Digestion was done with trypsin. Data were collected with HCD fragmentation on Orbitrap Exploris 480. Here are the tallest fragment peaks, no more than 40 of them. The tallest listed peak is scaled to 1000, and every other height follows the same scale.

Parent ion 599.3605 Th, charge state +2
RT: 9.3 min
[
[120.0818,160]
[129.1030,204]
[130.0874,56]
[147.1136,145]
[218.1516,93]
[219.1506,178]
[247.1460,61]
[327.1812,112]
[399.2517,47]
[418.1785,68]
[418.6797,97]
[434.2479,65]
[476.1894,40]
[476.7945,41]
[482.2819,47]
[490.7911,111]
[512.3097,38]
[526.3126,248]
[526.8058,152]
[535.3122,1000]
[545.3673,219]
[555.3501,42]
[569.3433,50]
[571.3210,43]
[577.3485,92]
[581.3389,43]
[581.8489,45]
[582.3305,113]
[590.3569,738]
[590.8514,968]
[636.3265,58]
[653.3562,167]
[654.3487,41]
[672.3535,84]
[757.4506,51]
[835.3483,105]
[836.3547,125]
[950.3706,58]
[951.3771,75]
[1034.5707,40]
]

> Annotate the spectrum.
y1 = 147.1136, y2 = 218.1516, y5 = 545.3673, y7 = 757.4506, b5 = 653.3562, b5^2 = 327.1812, b7^2 = 434.2479, b8^2 = 490.7911, b9^2 = 526.3126, y1-H2O = 129.1030, y1-NH3 = 130.0874, b5-NH3 = 636.3265, b8-NH3^2 = 482.2819, b9-NH3 = 1034.5707, p-H2O^2 = 590.3569, p-NH3^2 = 590.8514

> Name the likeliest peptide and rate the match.
QRRPDITLAK
Est. probability: 99%
Alternatives: nothing close

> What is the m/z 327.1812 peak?
m/z: 327.1812 | Ion: b5^2 | Description: the first 5 residues (QRRPD), charge 2+

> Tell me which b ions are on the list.
b5, b7, b8 and b9.